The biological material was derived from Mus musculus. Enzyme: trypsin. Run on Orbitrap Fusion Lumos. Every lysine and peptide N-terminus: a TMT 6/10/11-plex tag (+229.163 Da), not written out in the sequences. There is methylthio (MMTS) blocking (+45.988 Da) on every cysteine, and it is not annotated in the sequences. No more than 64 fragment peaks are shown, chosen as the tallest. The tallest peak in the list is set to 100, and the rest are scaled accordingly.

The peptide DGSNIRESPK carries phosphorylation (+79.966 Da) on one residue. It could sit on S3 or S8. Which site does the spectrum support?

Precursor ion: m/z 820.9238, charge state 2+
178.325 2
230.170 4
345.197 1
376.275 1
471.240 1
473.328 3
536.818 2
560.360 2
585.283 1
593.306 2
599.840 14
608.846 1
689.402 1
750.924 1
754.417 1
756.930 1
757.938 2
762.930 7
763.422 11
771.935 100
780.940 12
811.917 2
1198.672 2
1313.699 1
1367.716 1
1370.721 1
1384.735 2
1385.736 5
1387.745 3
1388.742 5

Agreement with y7++ at 536.818, y3 at 560.360 and y4 at 689.402 is found for S3 but not for S8. The residue carrying it is S3: DGS(ph)NIRESPK.

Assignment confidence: 99%
Assignments:
230.170 → whole tag
345.197 → b1
376.275 → y1
471.240 → b3-H3PO4
473.328 → y2
536.818 → y7++
560.360 → y3
585.283 → b4-H3PO4
599.840 → y9-H3PO4++
689.402 → y4
771.935 → p-H3PO4++
811.917 → p-H2O++
1198.672 → y9-H3PO4